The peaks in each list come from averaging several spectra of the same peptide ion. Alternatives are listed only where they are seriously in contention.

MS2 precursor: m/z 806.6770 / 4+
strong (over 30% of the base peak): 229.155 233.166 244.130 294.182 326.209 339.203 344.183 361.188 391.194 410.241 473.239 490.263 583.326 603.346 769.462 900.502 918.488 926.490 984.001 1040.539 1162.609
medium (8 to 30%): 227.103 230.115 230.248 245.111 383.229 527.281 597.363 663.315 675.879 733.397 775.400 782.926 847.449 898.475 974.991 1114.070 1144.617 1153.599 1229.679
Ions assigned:
- 294.182: y2 +FK
- 410.241: y7(2+)
- 675.879: y11(2+)
- 733.397: y12(2+) +D
- 782.926: y13(2+) +V
- 847.449: y14(2+) +E
- 926.490: y16(2+) +GT
- 984.001: y17(2+) +D
- 1040.539: y18(2+) +I
- 1114.070: y19(2+) +F
- 1162.609: y20(2+) +P
- 775.400: y20(3+)
- 769.462: b7
- 900.502: b8 +M
- 1144.617: b10 +PF
- 974.991: y17-18(2+)
- 1153.599: y20-18(2+)
- 233.166: a2
- 339.203: internal-PLQ
- 473.239: internal-PFID
Hits:
1. LFVPLQAMPFIDGTEVDFVREGLNQIFK (strong)
Modifications: none; Chemical formula: C151H231N35O41S; Calculated mass: 3222.6787 Da; Explained intensity: 53%; Bonds covered: 12 of 27; Protein match: Iron-sulfur cluster assembly protein SufA (sufA, P77667)

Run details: Sample organism: Escherichia coli. Fragmentation method: HCD.